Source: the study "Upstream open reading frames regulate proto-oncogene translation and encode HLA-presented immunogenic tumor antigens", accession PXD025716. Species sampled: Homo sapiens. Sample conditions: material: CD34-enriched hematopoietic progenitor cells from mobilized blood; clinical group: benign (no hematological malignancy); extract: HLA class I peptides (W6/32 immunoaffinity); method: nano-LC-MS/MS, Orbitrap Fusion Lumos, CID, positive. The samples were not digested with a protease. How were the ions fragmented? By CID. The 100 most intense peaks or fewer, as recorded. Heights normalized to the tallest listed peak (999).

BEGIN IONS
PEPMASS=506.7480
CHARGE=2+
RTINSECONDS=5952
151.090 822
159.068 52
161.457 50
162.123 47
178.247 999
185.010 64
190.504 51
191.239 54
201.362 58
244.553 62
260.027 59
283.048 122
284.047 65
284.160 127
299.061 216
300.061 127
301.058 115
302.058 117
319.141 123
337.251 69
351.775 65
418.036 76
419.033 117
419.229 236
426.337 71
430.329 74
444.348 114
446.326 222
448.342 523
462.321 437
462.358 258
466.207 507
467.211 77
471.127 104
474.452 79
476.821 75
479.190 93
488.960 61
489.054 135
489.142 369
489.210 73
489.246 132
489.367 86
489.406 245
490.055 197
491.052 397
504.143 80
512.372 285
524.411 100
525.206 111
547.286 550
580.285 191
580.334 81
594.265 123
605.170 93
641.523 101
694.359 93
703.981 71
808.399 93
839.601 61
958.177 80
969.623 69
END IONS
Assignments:
* 319.141 = y2+ +NW
* 466.207 = y3+ +F
* 594.265 = y4+ +Q
* 419.229 = b4+
* 547.286 = b5+ +Q
* 694.359 = b6+ +F
* 808.399 = b7+ +N
* 467.211 = y3+ 13C
Proposed peptide: SAFLQFNW
P(correct): 99%
PTMs: none | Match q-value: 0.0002 | Protein: Spectrin alpha chain, non-erythrocytic 1 (SPTAN1, Q13813) | Position in protein: 1976-1983 | Observed mass: 1011.481 Da